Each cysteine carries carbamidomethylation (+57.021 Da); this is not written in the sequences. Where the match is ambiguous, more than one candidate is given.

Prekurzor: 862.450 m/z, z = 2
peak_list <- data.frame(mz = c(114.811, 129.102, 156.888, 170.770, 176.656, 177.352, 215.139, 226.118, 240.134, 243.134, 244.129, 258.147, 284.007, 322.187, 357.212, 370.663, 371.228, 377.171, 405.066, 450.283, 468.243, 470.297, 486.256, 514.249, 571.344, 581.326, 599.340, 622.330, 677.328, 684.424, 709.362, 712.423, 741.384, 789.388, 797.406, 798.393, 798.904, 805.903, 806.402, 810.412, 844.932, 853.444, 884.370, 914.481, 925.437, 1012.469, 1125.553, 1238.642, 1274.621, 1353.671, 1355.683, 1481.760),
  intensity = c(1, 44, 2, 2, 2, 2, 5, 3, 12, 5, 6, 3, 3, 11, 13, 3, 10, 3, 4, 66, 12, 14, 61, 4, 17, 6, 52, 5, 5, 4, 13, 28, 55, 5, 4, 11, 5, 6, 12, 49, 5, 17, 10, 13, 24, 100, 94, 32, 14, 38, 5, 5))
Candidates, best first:
1. LEKDIISDTSGDFRK (99%)
Modifications: none; Elemental formula: C74H122N20O27; Intensity explained: 90%; Observed mass: 1722.885 Da
Fragment annotation:
m/z 450.28: y3+
m/z 622.33: y5+
m/z 709.36: y6+
m/z 810.41: y7+
m/z 925.44: y8+
m/z 1012.47: y9+
m/z 1125.55: y10+
m/z 1238.64: y11+
m/z 1353.67: y12+
m/z 1481.76: y13+
m/z 741.38: y13++
m/z 805.90: y14++
m/z 243.13: b2+
m/z 371.23: b3+
m/z 486.26: b4+
m/z 599.34: b5+
m/z 712.42: b6+
m/z 914.48: b8+
m/z 1274.62: b12+
m/z 789.39: b14++
m/z 129.10: y1-H2O+
m/z 468.24: b4-H2O+
m/z 581.33: b5-H2O+
m/z 215.14: a2+
m/z 571.34: a5+
m/z 853.44: prec-H2O++
m/z 240.13: int(EK-H2O)
m/z 244.13: int(KD)
m/z 258.15: int(EK)
m/z 357.21: int(KDI)
m/z 470.30: int(KDII)
m/z 806.40: y14++ 13C

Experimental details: The biological source of the sample is Homo sapiens. Fragment ions were generated by HCD.